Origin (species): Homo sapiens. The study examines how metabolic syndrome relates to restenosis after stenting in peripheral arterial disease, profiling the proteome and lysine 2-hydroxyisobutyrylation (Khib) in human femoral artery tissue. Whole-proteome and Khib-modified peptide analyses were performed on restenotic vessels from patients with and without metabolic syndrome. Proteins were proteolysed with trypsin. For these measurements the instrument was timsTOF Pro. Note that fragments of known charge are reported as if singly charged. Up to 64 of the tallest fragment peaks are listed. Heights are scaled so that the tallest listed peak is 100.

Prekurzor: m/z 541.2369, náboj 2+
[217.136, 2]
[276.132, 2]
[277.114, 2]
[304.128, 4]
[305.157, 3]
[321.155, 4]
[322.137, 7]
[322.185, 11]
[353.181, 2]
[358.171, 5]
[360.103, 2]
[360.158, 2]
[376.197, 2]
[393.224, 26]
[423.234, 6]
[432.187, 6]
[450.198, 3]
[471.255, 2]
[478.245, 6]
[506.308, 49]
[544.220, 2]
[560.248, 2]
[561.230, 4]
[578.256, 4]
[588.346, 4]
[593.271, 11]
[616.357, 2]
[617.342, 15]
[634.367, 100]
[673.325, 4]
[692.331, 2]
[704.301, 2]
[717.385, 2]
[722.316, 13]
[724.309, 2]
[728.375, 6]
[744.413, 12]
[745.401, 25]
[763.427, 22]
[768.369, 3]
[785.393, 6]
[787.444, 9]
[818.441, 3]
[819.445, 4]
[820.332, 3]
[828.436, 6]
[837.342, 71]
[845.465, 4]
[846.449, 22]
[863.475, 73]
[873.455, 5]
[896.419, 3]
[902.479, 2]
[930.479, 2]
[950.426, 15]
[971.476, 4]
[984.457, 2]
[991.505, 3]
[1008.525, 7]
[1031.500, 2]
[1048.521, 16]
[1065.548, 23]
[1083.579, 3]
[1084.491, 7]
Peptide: MIDEDMTAR
Est. probability: 99%
Mods: none; Precursor mass error: +1.2 ppm; Share of listed intensity explained: 18%; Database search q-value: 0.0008; Protein: Scaffold protein ILK (ILK, Q13418); Measured neutral mass: 1080.459 Da; Peptide ends: one end was not made by the enzyme; Residues the ladder does not order: M6-R9
Assigned peaks:
478.245 → y4
593.271 → y5
722.316 → y6
837.342 → y7
950.426 → y8
360.158 → b3
704.301 → y6-H2O
217.136 → a2